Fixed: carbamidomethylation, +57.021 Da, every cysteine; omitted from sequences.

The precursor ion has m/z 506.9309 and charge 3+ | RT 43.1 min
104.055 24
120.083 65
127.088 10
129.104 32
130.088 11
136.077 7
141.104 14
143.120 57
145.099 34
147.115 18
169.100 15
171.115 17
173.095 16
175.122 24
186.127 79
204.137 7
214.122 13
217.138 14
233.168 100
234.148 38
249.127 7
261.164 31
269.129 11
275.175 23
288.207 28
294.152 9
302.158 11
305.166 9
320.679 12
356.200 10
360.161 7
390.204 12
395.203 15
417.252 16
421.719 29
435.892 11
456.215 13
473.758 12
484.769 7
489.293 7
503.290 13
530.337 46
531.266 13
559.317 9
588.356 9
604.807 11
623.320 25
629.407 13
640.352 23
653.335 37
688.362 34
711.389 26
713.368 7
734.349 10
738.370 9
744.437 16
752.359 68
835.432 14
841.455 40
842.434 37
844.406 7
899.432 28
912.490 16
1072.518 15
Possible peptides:
  NVPFN(+0.98)NRVDLDSK, 0.85
  NVPFNN(+0.98)RVDLDSK, 0.10
Molecular formula: C65H103N19O23; Bond coverage: 5 of 12; Precursor neutral mass: 1517.771 Da; Stretches of unproven order: N1-V2, F4-N5, N6-D11
Assignments (best match): 120.083 -> F immonium | 129.104 -> y(1)-18 | 130.088 -> y(1)-17 | 147.115 -> y(1) | 186.127 -> a(2) | 214.122 -> b(2) | 234.148 -> y(2) | 294.152 -> b(3)-17 | 360.161 -> internal PFN(+0.98) | 435.892 -> y(11)^3 | 473.758 -> y(8)^2 | 604.807 -> y(10)^2 | 653.335 -> y(11)^2

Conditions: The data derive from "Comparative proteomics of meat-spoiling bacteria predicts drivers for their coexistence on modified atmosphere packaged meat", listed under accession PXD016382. The sample: material: bacterial cells; medium: meat simulation medium; time: exponential growth phase. Digest: trypsin. Fragmentation by HCD; spectra measured on Q Exactive HF-X.